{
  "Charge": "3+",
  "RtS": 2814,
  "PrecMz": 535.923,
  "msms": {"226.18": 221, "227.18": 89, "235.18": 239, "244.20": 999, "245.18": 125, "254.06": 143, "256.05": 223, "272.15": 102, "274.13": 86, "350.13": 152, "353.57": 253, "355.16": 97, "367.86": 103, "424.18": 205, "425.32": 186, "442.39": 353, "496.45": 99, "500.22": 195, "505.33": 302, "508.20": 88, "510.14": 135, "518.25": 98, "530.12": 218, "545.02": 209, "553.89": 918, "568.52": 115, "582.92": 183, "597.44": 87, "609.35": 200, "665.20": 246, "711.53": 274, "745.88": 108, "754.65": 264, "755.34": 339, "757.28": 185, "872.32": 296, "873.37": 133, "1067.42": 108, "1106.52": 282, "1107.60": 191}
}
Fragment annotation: 226.18 y2-18, 244.20 y2, 254.06 b3-18, 272.15 b3, 367.86 b7^2, 424.18 y4-18, 442.39 y4, 496.45 y8-18^2, 500.22 b5, 505.33 y8^2, 518.25 b9^2, 530.12 precursor-18^3, 553.89 y9^2, 582.92 b10^2, 597.44 b6, 711.53 y12^2, 755.34 y13^2, 757.28 y6, 872.32 y7, 873.37 y7 M+1, 1106.52 y9, 1107.60 y9 M+1
Best match: PSSVEPHDWEPTPK, 99%
Monoisotopic mass: 1604.7471 Da
Matched intensity: 67%
Protein: High-affinity zinc uptake system protein ZnuA (znuA, O34966)
Residues: 65-78
Taxon: Bacillus subtilis
Order taken from the database: V4-E5, P11-T12, P13-K14

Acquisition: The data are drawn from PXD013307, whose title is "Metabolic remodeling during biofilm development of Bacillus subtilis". This one is from Bacillus subtilis subsp. subtilis NCIB 3610 = ATCC 6051 = DSM 10. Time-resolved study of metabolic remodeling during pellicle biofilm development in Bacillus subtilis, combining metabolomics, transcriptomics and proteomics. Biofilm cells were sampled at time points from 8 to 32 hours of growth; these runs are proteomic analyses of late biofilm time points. Experimental condition: strain: NCIB 3610; material: pellicle biofilm cells; time: 32 h. Digestion of the proteins employed trypsin. Method used for fragmentation: HCD. MS2 resolution: low (0.5 m/z tolerance).